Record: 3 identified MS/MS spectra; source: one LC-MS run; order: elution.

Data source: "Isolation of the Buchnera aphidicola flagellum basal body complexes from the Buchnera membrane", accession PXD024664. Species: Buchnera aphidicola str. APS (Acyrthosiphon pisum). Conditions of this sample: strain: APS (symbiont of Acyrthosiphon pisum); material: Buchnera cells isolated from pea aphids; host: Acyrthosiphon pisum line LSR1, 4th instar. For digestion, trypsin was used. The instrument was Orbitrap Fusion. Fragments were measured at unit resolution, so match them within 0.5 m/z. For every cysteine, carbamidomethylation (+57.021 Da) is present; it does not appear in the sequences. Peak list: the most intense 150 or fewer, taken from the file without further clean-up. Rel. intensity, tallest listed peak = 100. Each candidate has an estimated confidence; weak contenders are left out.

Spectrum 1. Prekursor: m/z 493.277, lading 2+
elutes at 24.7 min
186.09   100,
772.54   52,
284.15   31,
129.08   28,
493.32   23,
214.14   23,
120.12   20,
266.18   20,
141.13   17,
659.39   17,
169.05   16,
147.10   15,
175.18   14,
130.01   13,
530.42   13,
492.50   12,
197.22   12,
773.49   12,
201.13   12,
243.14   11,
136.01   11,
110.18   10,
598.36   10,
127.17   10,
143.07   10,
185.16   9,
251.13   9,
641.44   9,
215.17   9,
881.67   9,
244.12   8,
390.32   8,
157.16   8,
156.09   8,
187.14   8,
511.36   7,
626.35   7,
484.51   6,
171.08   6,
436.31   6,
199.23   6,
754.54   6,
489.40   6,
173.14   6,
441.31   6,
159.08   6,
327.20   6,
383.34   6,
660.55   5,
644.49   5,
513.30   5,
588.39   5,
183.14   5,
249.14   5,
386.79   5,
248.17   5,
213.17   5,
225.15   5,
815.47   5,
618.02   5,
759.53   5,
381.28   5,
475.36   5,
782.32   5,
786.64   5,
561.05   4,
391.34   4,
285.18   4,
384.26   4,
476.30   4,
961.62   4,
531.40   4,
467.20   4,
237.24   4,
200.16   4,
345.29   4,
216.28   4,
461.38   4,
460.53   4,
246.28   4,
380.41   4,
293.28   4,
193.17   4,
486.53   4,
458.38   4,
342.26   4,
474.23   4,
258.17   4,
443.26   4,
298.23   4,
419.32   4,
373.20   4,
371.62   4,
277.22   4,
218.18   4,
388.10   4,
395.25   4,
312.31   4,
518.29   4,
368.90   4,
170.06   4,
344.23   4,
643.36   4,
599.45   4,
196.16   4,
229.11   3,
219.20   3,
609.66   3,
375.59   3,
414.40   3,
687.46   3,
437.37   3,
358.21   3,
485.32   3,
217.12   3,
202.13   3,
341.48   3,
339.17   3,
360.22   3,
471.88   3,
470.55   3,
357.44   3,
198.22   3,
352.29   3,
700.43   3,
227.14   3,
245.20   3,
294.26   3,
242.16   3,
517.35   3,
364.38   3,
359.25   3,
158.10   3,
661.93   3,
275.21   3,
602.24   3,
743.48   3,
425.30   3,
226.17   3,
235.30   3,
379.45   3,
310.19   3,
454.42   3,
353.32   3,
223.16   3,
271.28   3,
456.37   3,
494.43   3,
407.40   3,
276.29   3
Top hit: NVLEFVHK [confident, 99%]
Labelled peaks:
147.10,y1 +K
284.15,y2 +H
383.34,y3 +V
530.42,y4 +F
659.39,y5 +E
772.54,y6 +L
214.14,b2 +NV
327.20,b3 +L
456.37,b4 +E
129.08,y1-H2O
266.18,y2-H2O
641.44,y5-H2O
196.16,b2-H2O
197.22,b2-NH3
310.19,b3-NH3
186.09,a2
110.18,immonium H
120.12,immonium F
531.40,y4 iso1
660.55,y5 iso1
773.49,y6 iso1

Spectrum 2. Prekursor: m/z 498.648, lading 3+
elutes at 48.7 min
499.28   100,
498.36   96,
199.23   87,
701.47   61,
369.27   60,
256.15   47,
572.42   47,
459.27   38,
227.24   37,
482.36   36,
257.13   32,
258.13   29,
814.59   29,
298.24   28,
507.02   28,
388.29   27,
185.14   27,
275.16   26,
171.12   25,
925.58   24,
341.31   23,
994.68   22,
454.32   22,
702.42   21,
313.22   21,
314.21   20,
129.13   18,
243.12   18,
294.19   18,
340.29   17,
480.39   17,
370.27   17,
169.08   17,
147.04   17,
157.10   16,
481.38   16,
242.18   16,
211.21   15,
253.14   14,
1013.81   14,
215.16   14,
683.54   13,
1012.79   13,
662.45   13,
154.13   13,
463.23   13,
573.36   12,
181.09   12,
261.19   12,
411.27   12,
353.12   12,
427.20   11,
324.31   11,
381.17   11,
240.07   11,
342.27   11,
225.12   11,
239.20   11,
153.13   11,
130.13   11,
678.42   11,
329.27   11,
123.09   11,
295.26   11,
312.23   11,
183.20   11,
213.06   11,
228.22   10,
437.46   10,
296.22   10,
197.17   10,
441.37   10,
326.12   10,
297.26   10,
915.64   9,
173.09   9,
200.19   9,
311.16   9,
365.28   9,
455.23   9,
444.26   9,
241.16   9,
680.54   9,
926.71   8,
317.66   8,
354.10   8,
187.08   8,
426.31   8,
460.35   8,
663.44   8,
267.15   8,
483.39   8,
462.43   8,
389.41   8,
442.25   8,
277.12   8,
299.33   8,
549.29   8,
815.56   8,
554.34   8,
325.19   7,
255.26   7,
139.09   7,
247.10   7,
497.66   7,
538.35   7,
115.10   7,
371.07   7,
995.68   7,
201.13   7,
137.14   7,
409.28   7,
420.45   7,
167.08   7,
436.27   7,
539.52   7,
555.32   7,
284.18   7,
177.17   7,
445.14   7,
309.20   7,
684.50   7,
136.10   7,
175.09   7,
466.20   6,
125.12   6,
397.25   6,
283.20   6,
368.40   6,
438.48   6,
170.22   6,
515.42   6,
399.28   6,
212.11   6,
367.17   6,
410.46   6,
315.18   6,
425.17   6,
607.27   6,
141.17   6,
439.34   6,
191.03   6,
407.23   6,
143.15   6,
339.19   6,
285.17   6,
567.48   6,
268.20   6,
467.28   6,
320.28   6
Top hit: ILAALPTIELALQK [confident, 99%]
Labelled peaks:
275.16,y2 +QK
388.29,y3 +L
459.27,y4 +A
572.42,y5 +L
701.47,y6 +E
814.59,y7 +I
915.64,y8 +T
507.02,y9 2+ +P
227.24,b2 +IL
298.24,b3 +A
369.27,b4 +A
482.36,b5 +L
680.54,b7 +PT
397.25,b8 2+ +I
129.13,y1-H2O
199.23,a2
389.41,y3 iso1
460.35,y4 iso1
483.39,b5 iso1
573.36,y5 iso1
702.42,y6 iso1
815.56,y7 iso1

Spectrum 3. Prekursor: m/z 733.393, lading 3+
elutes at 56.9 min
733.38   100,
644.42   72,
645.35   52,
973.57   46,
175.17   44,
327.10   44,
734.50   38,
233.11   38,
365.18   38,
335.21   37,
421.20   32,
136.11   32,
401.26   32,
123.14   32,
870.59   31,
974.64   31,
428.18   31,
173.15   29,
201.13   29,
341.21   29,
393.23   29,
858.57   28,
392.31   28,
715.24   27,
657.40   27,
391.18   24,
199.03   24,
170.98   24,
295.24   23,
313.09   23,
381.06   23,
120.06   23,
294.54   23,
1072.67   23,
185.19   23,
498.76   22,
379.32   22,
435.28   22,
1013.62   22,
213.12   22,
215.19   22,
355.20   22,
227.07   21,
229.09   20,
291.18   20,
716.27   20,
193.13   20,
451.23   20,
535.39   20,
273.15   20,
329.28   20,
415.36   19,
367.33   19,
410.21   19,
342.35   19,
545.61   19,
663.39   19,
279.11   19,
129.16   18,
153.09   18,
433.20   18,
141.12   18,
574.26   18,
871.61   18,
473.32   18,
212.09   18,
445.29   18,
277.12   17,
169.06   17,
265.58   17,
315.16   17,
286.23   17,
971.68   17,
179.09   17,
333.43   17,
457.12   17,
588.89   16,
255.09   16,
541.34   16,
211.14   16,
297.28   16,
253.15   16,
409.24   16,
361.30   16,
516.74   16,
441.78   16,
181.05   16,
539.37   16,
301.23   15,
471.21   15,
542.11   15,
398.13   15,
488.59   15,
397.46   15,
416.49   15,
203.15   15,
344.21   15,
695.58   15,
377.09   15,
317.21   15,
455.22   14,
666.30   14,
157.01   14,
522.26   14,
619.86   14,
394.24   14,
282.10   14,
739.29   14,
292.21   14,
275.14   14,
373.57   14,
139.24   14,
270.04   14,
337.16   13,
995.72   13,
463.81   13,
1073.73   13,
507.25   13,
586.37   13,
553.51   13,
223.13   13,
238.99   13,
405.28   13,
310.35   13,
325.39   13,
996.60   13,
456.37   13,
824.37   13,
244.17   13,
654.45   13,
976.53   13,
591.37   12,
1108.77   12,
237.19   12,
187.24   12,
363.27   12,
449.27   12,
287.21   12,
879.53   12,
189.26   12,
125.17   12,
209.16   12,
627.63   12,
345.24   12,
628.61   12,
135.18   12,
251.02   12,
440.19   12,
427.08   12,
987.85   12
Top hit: SIGNTISPNEIVDTLGADILR [confident, 99%]
Labelled peaks:
175.17,y1 +R
401.26,y3 +IL
644.42,y6 +GAD
858.57,y8 +TL
973.57,y9 +D
1072.67,y10 +V
715.24,y13 2+ +NEI
201.13,b2 +SI
473.32,b5 +GNT
586.37,b6 +I
1013.62,b10
507.25,b10 2+
455.22,b5-H2O
173.15,a2
974.64,y9 iso1
1073.73,y10 iso1